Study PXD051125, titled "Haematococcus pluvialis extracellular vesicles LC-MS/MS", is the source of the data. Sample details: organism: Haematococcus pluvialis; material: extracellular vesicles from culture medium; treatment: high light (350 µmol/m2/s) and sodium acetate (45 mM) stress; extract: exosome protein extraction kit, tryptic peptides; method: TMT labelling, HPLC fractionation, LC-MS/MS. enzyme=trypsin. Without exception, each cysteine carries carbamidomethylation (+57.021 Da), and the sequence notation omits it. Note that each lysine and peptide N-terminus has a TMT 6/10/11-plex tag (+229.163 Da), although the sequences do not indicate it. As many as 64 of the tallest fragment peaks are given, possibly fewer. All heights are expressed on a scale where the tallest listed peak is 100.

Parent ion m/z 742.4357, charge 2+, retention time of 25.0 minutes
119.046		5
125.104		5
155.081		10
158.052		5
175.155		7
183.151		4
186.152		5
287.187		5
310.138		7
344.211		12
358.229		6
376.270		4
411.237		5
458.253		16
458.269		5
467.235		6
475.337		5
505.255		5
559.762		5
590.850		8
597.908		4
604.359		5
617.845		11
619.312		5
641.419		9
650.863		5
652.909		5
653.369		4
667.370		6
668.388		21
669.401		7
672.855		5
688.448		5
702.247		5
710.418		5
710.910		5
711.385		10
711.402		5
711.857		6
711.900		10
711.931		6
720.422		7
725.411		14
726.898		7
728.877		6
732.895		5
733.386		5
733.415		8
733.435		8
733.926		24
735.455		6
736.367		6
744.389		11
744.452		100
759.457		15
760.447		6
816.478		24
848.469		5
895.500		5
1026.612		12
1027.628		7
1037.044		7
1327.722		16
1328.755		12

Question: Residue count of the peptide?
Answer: It contains 12 residues.

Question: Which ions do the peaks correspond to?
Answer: 376.270 (y1 +K); 759.457 (y6); 816.478 (y7 +G); 1026.612 (y9 +PL); 287.187 (b1 +G); 344.211 (b2 +G); 458.253 (b3 +N); 668.388 (b5 +PL); 725.411 (b6 +G); 733.435 (precursor-H2O++); 733.926 (precursor-NH3++)

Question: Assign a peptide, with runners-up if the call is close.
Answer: GGNPLGPAGTGK
Est. probability: 99%

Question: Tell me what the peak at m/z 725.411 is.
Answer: For m/z 725.411, the assignment is b6: the first 6 residues (GGNPLG), charge 1+.

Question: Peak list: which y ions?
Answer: y1, y6, y7 and y9.

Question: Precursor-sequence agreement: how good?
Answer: The deviation from the calculated m/z of 742.4353 is +0.6 ppm.